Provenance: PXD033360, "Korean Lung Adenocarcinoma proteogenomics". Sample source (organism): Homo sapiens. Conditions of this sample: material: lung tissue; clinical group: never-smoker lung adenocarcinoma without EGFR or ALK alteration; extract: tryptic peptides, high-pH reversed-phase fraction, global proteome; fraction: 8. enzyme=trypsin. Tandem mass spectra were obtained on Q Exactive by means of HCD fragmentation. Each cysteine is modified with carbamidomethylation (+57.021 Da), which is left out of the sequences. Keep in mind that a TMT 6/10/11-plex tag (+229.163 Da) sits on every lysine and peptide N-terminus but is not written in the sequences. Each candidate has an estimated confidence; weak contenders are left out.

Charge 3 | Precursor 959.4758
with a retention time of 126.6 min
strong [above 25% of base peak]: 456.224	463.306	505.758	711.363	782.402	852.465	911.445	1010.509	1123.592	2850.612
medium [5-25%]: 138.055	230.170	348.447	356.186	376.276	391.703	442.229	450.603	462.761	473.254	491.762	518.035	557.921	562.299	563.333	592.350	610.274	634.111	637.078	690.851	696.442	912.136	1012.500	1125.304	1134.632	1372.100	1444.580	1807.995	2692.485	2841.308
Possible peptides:
1. NETHAEVLEQQNELCPYESK [99%]
PTMs: only the fixed ones
Formula: C117[13C]8H196N30[15N]2O43S
Calculated monoisotopic mass: 2875.4064 Da
Bonds covered: 12 of 19
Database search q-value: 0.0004
Source protein: DNA excision repair protein ERCC-5 (ERCC5, P28715)
Residues: 536-555
Protein's organism: Homo sapiens
Measured neutral mass: 2875.406 Da
Stretches of unproven order: N1-E2, T3-H4, E9-Q10, Q11-L14, P16-Y17
Assignments: 230.17 is intact tag | 356.19 is b4^2 | 376.28 is y1 | 391.70 is b5^2 | 456.22 is b6^2 | 463.31 is y2 | 473.25 is b2 | 505.76 is b7^2 | 562.30 is b8^2 | 592.35 is y3 | 690.85 is b10^2 | 711.36 is b4 | 782.40 is b5 | 852.47 is y5 | 911.45 is b6 | 1010.51 is b7 | 1012.50 is y6 | 1123.59 is b8